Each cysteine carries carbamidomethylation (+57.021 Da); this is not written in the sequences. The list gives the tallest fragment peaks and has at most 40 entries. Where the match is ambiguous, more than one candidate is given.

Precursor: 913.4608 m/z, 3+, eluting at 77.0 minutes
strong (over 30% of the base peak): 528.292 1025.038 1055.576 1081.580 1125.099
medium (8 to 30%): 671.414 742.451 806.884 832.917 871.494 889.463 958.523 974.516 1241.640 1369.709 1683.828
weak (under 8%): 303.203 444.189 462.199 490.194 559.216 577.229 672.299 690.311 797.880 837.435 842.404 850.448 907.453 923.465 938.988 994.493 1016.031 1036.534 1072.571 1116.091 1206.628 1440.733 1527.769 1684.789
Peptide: GDGPYSLTAVIHSAQDAPSEAPTAVGVK (99%)
Mods: none; Chemical formula: C119H188N32O42; Theoretical neutral mass: 2737.3559 Da; Explained intensity: 93%
Fragment matches: 303.203 y(3), 462.199 a(5), 490.194 b(5), 528.292 y(11)^2, 559.216 b(6)-H2O, 577.229 b(6), 671.414 y(7), 672.299 b(7)-H2O, 690.311 b(7), 742.451 y(8), 797.880 b(16)-H2O^2, 806.884 b(16)^2, 832.917 y(17)^2, 842.404 b(17)^2, 871.494 y(9), 889.463 y(18)^2, 907.453 parent-H2O^3, 938.988 y(19)^2, 958.523 y(10), 974.516 y(20)^2, 1016.031 y(21)-H2O^2, 1025.038 y(21)^2, 1055.576 y(11), 1072.571 y(22)-H2O^2, 1081.580 y(22)^2, 1116.091 y(23)-H2O^2, 1125.099 y(23)^2, 1206.628 y(24)^2, 1241.640 y(13), 1369.709 y(14), 1440.733 y(15), 1527.769 y(16), 1683.828 b(17)

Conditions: The digesting enzyme was trypsin. Data were collected with HCD fragmentation on Orbitrap Fusion Lumos.